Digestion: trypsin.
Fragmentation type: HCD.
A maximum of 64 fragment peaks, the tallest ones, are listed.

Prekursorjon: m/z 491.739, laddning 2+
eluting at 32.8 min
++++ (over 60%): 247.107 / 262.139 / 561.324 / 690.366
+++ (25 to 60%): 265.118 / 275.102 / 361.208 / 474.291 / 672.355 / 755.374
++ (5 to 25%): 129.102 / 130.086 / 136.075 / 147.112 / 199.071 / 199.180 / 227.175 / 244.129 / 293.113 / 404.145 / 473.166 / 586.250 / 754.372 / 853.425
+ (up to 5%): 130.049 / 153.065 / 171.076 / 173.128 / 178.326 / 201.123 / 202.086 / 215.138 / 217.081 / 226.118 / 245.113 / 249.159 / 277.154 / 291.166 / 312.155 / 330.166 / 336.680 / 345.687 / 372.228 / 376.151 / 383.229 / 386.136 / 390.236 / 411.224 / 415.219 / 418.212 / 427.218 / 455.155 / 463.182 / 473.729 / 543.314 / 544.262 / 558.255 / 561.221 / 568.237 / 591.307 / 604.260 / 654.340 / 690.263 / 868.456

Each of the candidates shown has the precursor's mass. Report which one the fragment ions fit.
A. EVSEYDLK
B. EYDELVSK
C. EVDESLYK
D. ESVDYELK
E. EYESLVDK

E, i.e. EYESLVDK.

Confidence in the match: 99%
Identified fragments:
y(1)-H2O: 129.10
y(1)-NH3: 130.09
immonium Y: 136.08
y(1): 147.11
int(SL-CO): 173.13
int(ES-H2O): 199.07
int(SL): 201.12
int(ES): 217.08
y(2)-H2O: 244.13
y(2)-NH3: 245.11
y(2): 262.14
a(2): 265.12
b(2)-H2O: 275.10
b(2): 293.11
int(ESL-H2O): 312.16
int(ESL): 330.17
y(6)-H2O++: 336.68
y(6)++: 345.69
y(3): 361.21
b(3)-H2O: 404.15
int(SLVD): 415.22
y(7)-H2O++: 418.21
y(7)++: 427.22
y(4): 474.29
y(5)-H2O: 543.31
y(5): 561.32
b(5)-H2O: 604.26
y(6)-H2O: 672.36
y(6): 690.37
y(7): 853.43